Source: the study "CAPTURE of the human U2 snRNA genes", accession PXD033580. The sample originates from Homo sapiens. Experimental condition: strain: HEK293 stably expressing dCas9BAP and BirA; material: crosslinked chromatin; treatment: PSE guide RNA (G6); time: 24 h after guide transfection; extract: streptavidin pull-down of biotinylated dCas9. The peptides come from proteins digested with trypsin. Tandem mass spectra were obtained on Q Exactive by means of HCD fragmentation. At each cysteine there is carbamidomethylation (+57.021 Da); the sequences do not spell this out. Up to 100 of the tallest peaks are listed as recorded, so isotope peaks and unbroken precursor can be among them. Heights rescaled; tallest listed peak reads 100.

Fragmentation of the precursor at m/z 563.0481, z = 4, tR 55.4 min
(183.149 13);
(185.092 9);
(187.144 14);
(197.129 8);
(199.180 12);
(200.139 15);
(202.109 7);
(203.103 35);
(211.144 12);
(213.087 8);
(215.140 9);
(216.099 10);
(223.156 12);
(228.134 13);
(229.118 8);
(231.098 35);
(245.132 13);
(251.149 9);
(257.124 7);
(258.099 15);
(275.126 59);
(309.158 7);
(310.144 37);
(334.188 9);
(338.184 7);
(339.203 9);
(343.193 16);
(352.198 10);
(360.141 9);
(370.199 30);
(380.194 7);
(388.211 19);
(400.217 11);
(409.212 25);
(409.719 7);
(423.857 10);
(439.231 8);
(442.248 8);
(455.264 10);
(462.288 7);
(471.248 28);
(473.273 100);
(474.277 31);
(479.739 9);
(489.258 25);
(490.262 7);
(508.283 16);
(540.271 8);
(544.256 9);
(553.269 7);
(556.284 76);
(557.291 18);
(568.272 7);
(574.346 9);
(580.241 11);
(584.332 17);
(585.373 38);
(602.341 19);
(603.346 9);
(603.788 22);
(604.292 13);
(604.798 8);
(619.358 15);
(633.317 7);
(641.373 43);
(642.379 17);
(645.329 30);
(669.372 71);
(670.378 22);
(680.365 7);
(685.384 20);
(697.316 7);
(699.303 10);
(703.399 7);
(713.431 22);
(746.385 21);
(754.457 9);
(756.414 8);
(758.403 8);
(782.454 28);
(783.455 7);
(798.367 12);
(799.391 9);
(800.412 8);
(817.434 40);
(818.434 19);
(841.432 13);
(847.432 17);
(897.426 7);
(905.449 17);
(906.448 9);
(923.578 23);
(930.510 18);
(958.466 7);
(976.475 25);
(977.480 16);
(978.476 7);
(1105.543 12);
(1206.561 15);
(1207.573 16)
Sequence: HHITLTNLITEETTHVVM(+31.99)K
Match confidence: strong
Precursor mass error: +4.9 ppm
Bonds covered: 16 of 18
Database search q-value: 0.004
From protein: Breast cancer type 1 susceptibility protein (BRCA1, P38398)
Observed mass: 2248.163 Da
Labelled peaks: 245.132 (b4(2+)); 275.126 (b2); 310.144 (y2); 338.184 (int THV); 343.193 (b6-18(2+)); 352.198 (b6(2+)); 360.141 (int TEE); 370.199 (b3-18); 388.211 (b3); 400.217 (b7-18(2+)); 409.212 (y3); 439.231 (int TTHV); 471.248 (b4-18); 479.739 (y8-18(2+)); 489.258 (b4); 490.262 (b4 iso1); 508.283 (y4); 544.256 (y9-18(2+)); 553.269 (y9(2+)); 574.346 (a5); 584.332 (b5-18); 602.341 (b5); 603.346 (b5 iso1); 603.788 (y10(2+)); 604.292 (y10(2+) iso1); 604.798 (y10(2+) iso2); 645.329 (y5); 685.384 (b6-18); 703.399 (b6); 746.385 (y6); 800.412 (b7-17); 817.434 (b7); 818.434 (b7 iso1); 847.432 (y7); 930.510 (b8); 958.466 (y8-18); 976.475 (y8); 977.480 (y8 iso1); 978.476 (y8 iso2); 1206.561 (y10); 1207.573 (y10 iso1)